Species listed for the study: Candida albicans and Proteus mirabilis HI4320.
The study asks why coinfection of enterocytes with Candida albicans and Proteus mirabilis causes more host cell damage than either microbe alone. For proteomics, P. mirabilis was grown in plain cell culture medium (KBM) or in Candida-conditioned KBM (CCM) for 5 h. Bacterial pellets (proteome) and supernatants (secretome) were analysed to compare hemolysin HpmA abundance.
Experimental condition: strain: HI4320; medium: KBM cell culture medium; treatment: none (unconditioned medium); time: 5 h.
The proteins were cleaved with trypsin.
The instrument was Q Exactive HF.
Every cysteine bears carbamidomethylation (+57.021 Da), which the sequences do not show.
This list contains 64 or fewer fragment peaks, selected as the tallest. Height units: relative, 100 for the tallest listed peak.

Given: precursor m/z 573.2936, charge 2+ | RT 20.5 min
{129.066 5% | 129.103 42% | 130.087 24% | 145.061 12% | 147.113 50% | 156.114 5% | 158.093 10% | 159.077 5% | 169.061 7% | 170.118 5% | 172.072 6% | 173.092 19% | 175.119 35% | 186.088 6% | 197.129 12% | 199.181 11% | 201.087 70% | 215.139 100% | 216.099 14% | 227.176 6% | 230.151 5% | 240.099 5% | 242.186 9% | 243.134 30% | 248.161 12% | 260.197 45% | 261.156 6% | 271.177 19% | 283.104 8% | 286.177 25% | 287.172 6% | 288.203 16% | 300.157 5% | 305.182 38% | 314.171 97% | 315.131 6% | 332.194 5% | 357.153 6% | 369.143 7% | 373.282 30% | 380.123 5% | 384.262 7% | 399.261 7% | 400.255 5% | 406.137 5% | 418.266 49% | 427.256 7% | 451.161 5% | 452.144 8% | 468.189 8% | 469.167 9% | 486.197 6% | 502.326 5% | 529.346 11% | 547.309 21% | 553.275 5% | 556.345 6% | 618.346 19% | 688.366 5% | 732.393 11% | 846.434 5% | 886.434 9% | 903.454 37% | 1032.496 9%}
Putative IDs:
  LEGNNAELGTK: near certain, 99%
Modifications: none; Theoretical neutral mass: 1144.5724 Da; Error: +0.2 ppm; Cleavages seen: 10 of 10; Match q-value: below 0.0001; Taxon: Proteus mirabilis; Observed mass: 1144.573 Da; Residues the ladder does not order: none
Peaks accounted for:
{129.066 5% unknown | 129.103 42% y1-H2O | 130.087 24% y1-NH3 | 145.061 12% unknown | 147.113 50% y1 | 156.114 5% unknown | 158.093 10% unknown | 159.077 5% unknown | 169.061 7% unknown | 170.118 5% unknown | 172.072 6% unknown | 173.092 19% unknown | 175.119 35% unknown | 186.088 6% unknown | 197.129 12% unknown | 199.181 11% unknown | 201.087 70% unknown | 215.139 100% a2 | 216.099 14% unknown | 227.176 6% unknown | 230.151 5% y2-H2O | 240.099 5% unknown | 242.186 9% unknown | 243.134 30% b2 | 248.161 12% y2 | 260.197 45% unknown | 261.156 6% unknown | 271.177 19% unknown | 283.104 8% unknown | 286.177 25% unknown | 287.172 6% y3-H2O | 288.203 16% unknown | 300.157 5% b3 | 305.182 38% y3 | 314.171 97% int. AEL | 315.131 6% int. NAE | 332.194 5% unknown | 357.153 6% int. GNNA | 369.143 7% unknown | 373.282 30% unknown | 380.123 5% unknown | 384.262 7% unknown | 399.261 7% unknown | 400.255 5% y4-H2O | 406.137 5% unknown | 418.266 49% y4 | 427.256 7% unknown | 451.161 5% unknown | 452.144 8% unknown | 468.189 8% unknown | 469.167 9% unknown | 486.197 6% unknown | 502.326 5% unknown | 529.346 11% unknown | 547.309 21% y5 | 553.275 5% unknown | 556.345 6% unknown | 618.346 19% y6 | 688.366 5% unknown | 732.393 11% y7 | 846.434 5% y8 | 886.434 9% y9-NH3 | 903.454 37% y9 | 1032.496 9% y10}